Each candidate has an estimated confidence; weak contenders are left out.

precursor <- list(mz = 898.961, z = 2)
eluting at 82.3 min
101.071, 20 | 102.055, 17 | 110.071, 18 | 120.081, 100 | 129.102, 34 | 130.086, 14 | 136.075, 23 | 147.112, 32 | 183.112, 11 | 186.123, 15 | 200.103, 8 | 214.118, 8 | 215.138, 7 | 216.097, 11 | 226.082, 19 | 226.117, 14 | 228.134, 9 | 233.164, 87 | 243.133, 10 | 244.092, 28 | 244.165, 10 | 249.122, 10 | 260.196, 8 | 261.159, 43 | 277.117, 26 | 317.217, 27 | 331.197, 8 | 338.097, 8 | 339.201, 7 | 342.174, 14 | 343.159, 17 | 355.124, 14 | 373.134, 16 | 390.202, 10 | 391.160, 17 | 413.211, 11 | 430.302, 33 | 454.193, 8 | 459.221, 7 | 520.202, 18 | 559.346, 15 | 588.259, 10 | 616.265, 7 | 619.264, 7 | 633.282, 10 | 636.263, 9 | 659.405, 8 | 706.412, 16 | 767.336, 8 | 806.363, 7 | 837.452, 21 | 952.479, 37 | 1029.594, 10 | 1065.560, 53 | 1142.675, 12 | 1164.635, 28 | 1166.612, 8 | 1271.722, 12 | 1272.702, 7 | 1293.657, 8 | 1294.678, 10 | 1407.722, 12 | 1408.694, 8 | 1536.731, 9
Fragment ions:
102.055: imm E
120.081: imm F
129.102: y1-H2O+
130.086: y1-NH3+
147.112: y1+
215.138: EL-CO internal
216.097: EN-CO internal
226.082: EN-H2O internal
233.164: a2+
243.133: EL internal
244.092: EN internal
249.122: FE-CO internal
260.196: y2+
261.159: b2+
277.117: FE internal
317.217: y3+
343.159: NEV internal
355.124: ENE-H2O internal
373.134: ENE internal
390.202: b3+
391.160: FEN internal
430.302: y4+
520.202: FENE internal
559.346: y5+
616.265: b5-NH3+
633.282: b5+
706.412: y6+
837.452: y7+
952.479: y8+
1065.560: y9+
1164.635: y10+
1407.722: y12+
Rank 1: IFENEVLDMFELGIK
Certainty: 99%
Calculated mass: 1795.9066 Da; Backbone bonds with an ion: 12 of 14; Observed mass: 1795.907 Da

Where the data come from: Biological source: Drosophila melanogaster. Experimental condition: strain: w1118; material: ovary; genotype: wild type (control); time: 3-5 days old; treatment: Nxf3 immunoprecipitation; extract: anti-Nxf3 immunoprecipitate, on-bead trypsin digest. Digest: trypsin. The instrument in this experiment was Q Exactive HF; ions were fragmented by HCD.